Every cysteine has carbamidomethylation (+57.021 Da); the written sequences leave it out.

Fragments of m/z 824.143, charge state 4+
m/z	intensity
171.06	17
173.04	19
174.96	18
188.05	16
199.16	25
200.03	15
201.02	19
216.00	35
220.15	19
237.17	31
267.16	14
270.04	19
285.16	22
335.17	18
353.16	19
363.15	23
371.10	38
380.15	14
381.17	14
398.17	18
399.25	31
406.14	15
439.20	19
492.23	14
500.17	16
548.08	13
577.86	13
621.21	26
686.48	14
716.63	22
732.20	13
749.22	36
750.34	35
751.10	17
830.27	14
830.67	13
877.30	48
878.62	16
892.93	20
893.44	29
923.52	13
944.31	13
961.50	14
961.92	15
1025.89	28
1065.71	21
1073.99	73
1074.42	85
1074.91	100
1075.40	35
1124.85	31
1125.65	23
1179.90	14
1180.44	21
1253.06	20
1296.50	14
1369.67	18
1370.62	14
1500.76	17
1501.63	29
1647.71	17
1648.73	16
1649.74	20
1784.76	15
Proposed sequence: QSSLLSSSGAQTPGAHHFMSEYLKQEESTR, 99%
Theoretical neutral mass: 3292.5419 Da
Share of listed intensity explained: 41%
Bond coverage: 16 of 29
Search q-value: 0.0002
Source protein: Mediator of RNA polymerase II transcription subunit 26 (MED26, O95402)
Residues: 493-522
Protein's organism: Homo sapiens
Precursor neutral mass: 3292.543 Da
Stretches of unproven order: Q1-S2, S3-S7, G9-Q11, G14-A15, F18-M19, S20-L23, S28-T29
Peak assignments:
171.06	17	none
173.04	19	none
174.96	18	y1
188.05	16	a2
199.16	25	none
200.03	15	none
201.02	19	none
216.00	35	b2
220.15	19	none
237.17	31	none
267.16	14	none
270.04	19	none
285.16	22	none
335.17	18	none
353.16	19	none
363.15	23	y3
371.10	38	none
380.15	14	none
381.17	14	none
398.17	18	b4-H2O
399.25	31	none
406.14	15	none
439.20	19	y7^2
492.23	14	y4
500.17	16	none
548.08	13	none
577.86	13	none
621.21	26	y5
686.48	14	none
716.63	22	y18^3
732.20	13	y6-NH3
749.22	36	y6
750.34	35	none
751.10	17	none
830.27	14	b9-NH3
830.67	13	none
877.30	48	y7
878.62	16	none
892.93	20	y14^2
893.44	29	none
923.52	13	none
944.31	13	none
961.50	14	none
961.92	15	y15^2
1025.89	28	y17^2
1065.71	21	none
1073.99	73	none
1074.42	85	y18^2
1074.91	100	none
1075.40	35	none
1124.85	31	y19^2
1125.65	23	none
1179.90	14	none
1180.44	21	none
1253.06	20	y22^2
1296.50	14	y23^2
1369.67	18	y11
1370.62	14	y11 isotope
1500.76	17	y12 or b28-H2O^2
1501.63	29	none
1647.71	17	y13
1648.73	16	y13 isotope
1649.74	20	none
1784.76	15	y14

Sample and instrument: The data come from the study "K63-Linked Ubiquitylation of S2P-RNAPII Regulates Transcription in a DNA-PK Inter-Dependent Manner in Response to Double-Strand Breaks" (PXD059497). The material is from Homo sapiens. Experimental condition: strain: U2OS; material: cell lysate immunoprecipitate; treatment: untreated control; antibody: control IgG; extract: immunoprecipitation, on-bead digestion. The proteins were cleaved with trypsin. Measured on Orbitrap Fusion Lumos (HCD). Expect fragment mass errors of up to 0.5 m/z.